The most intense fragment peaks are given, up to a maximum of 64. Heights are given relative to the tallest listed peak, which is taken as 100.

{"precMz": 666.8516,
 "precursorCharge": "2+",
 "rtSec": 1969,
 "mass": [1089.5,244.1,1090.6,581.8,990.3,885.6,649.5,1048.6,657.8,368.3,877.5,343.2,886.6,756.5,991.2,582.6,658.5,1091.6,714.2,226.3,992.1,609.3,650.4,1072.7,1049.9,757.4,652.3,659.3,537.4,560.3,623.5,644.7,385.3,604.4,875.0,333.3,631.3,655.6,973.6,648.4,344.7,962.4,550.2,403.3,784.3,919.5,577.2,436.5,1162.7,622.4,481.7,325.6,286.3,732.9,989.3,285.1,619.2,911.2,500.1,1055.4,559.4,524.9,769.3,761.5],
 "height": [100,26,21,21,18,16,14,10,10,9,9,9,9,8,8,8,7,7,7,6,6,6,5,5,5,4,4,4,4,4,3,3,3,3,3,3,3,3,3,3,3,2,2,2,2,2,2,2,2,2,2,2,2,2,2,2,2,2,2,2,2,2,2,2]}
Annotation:
y2 244.1
y3 343.2
y6 756.5
y7 885.6
y8 1048.6
y9 1162.7
y9^2 581.8
b3 285.1
b5 577.2
b6 714.2
b7 877.5
b8 990.3
b9 1089.5
b5-NH3 560.3
precursor-H2O^2 657.8
y6 M+1 757.4
y7 M+1 886.6
b8 M+1 991.2
b9 M+1 1090.6
Matches:
#1 GINYEHYIVPK | 0.99
Mods: none | Precursor error: +0.9 ppm | Share of listed intensity explained: 64% | Bonds covered: 8 of 10 | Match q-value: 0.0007 | Neutral mass: 1331.689 Da | Specificity: one end was not made by the enzyme | Order not fixed by the main ion series: G1-I2, P10-K11

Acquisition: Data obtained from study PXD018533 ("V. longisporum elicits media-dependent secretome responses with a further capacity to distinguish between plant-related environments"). The biological source of the sample is Verticillium longisporum. Conditions of this sample: strain: Vl43; material: culture supernatant (exoproteome); medium: simulated xylem medium; time: 4 days in test medium after 4 days pre-culture. Cleaved with trypsin. Setup: LTQ Orbitrap Velos, CID. MS2 resolution: low (0.5 m/z tolerance).